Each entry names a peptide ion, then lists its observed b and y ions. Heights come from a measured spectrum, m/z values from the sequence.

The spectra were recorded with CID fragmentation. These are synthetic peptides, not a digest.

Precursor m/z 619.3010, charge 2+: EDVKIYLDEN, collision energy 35
<peaks>
245.077; 20 (b2)
262.103; 17 (y2)
344.145; 6 (b3)
377.130; 55 (y3)
431.239; 9 (b7++)
447.732; 6 (y7++)
472.240; 23 (b4)
488.753; 14 (b8++)
490.214; 71 (y4)
497.266; 12 (y8++)
553.274; 31 (b9++)
554.780; 17 (y9++)
585.324; 58 (b5)
653.278; 71 (y5)
748.388; 52 (b6)
766.362; 38 (y6)
861.472; 100 (b7)
894.457; 23 (y7)
976.499; 35 (b8)
993.525; 11 (y8)
1105.541; 48 (b9)
1108.552; 3 (y9)
</peaks>

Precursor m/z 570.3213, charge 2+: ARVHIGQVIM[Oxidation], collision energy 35
<peaks>
166.053; 13 (y1)
228.146; 8 (b2)
279.137; 28 (y2)
327.214; 5 (b3)
378.206; 11 (y3)
381.722; 11 (b7++)
407.218; 1 (y7++)
431.256; 57 (b8++)
456.752; 3 (y8++)
464.273; 25 (b4)
487.798; 100 (b9++)
506.264; 36 (y4)
534.803; 11 (y9++)
563.286; 23 (y5)
577.357; 43 (b5)
634.378; 12 (b6)
676.370; 9 (y6)
762.437; 14 (b7)
813.429; 8 (y7)
861.505; 38 (b8)
912.497; 10 (y8)
974.589; 47 (b9)
</peaks>

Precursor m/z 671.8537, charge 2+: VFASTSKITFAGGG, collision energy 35
<peaks>
247.144; 31 (b2)
261.119; 19 (y4)
318.181; 31 (b3)
405.213; 12 (b4)
408.188; 35 (y5)
468.263; 15 (b9++)
469.751; 27 (y10++)
506.261; 27 (b5)
509.235; 46 (y6)
513.267; 8 (y11++)
541.798; 27 (b10++)
548.785; 38 (y12++)
577.316; 54 (b11++)
593.293; 15 (b6)
605.827; 62 (b12++)
622.320; 58 (y7)
634.338; 46 (b13++)
721.388; 15 (b7)
750.414; 23 (y8)
834.472; 50 (b8)
837.446; 100 (y9)
935.520; 50 (b9)
938.494; 65 (y10)
1025.526; 50 (y11)
1082.588; 46 (b10)
1096.563; 81 (y12)
1153.625; 50 (b11)
</peaks>

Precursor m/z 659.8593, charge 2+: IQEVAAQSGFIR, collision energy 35
<peaks>
242.150; 27 (b2)
288.203; 9 (y2)
354.195; 2 (y6++)
371.193; 31 (b3)
425.233; 2 (y8++)
435.271; 15 (y3)
470.261; 28 (b4)
492.293; 31 (y4)
539.288; 3 (y10++)
541.298; 27 (b5)
579.325; 45 (y5)
603.317; 10 (y11++)
612.335; 22 (b6)
707.383; 43 (y6)
740.394; 23 (b7)
778.421; 71 (y7)
827.426; 18 (b8)
849.458; 97 (y8)
884.447; 9 (b9)
948.526; 49 (y9)
1031.516; 13 (b10)
1077.569; 100 (y10)
1144.600; 13 (b11)
</peaks>

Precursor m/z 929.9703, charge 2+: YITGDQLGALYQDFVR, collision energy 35
<peaks>
274.187; 3 (y2)
277.155; 2 (b2)
378.202; 3 (b3)
421.256; 10 (y3)
536.283; 16 (y4)
550.251; 6 (b5)
655.349; 3 (y11++)
664.341; 27 (y5)
678.309; 10 (b6)
741.373; 2 (y13++)
791.393; 58 (b7)
827.405; 76 (y6)
848.415; 8 (b8)
919.452; 16 (b9)
940.489; 47 (y7)
1011.526; 23 (y8)
1032.536; 22 (b10)
1068.547; 100 (y9)
1181.631; 29 (y10)
1195.599; 12 (b11)
1309.690; 13 (y11)
1323.658; 7 (b12)
1424.717; 4 (y12)
1438.685; 4 (b13)
1481.738; 8 (y13)
1582.786; 7 (y14)
1585.753; 4 (b14)
1684.822; 5 (b15)
</peaks>

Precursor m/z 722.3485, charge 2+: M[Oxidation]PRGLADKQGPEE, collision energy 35
<peaks>
277.103; 2 (y2)
374.156; 30 (y3)
401.197; 6 (b3)
431.177; 42 (y4)
443.234; 2 (b8++)
458.218; 2 (b4)
507.263; 10 (b9++)
522.254; 3 (y10++)
535.774; 5 (b10++)
559.236; 16 (y5)
571.302; 16 (b5)
584.301; 3 (b11++)
600.304; 39 (y11++)
642.339; 29 (b6)
648.831; 68 (y12++)
687.331; 70 (y6)
757.366; 100 (b7)
802.358; 16 (y7)
873.395; 8 (y8)
885.461; 57 (b8)
986.479; 5 (y9)
1013.520; 93 (b9)
1043.500; 15 (y10)
1070.541; 48 (b10)
</peaks>

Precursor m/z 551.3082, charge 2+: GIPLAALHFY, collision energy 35
<peaks>
329.150; 4 (y2)
452.287; 2 (b5)
466.208; 100 (y3)
523.324; 3 (b6)
579.293; 2 (y4)
636.408; 4 (b7)
650.330; 2 (y5)
721.367; 2 (y6)
773.467; 6 (b8)
920.535; 2 (b9)
931.504; 5 (y8)
</peaks>

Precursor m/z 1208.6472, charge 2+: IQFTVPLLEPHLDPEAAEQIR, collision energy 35
<peaks>
416.262; 4 (y3)
490.266; 1 (b4)
545.304; 3 (y4)
571.296; 8 (y10++)
589.334; 3 (b5)
687.378; 9 (y6)
688.352; 8 (y12++)
800.940; 3 (b14++)
809.415; 1 (y14++)
912.555; 3 (b8)
913.474; 100 (y8)
914.484; 98 (y16++)
964.018; 3 (y17++)
1014.542; 5 (y18++)
1028.501; 19 (y9)
1041.598; 5 (b9)
1088.076; 12 (y19++)
1141.585; 15 (y10)
1275.710; 6 (b11)
1278.644; 6 (y11)
1375.696; 97 (y12)
1388.794; 13 (b12)
1503.821; 47 (b13)
1504.739; 64 (y13)
1600.873; 2 (b14)
1617.823; 10 (y14)
1729.916; 3 (b15)
1730.907; 4 (y15)
1827.960; 69 (y16)
1871.990; 2 (b17)
</peaks>

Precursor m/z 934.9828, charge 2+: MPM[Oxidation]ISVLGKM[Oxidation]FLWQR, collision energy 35
<peaks>
489.257; 43 (y3)
602.341; 29 (y4)
675.320; 14 (b6)
747.419; 29 (y12++)
749.409; 29 (y5)
788.404; 43 (b7)
820.936; 29 (y13++)
847.927; 14 (b14++)
869.463; 29 (y14++)
896.445; 29 (y6)
1024.540; 29 (y7)
1081.561; 100 (y8)
1194.645; 71 (y9)
1293.714; 29 (y10)
1380.709; 71 (b12)
</peaks>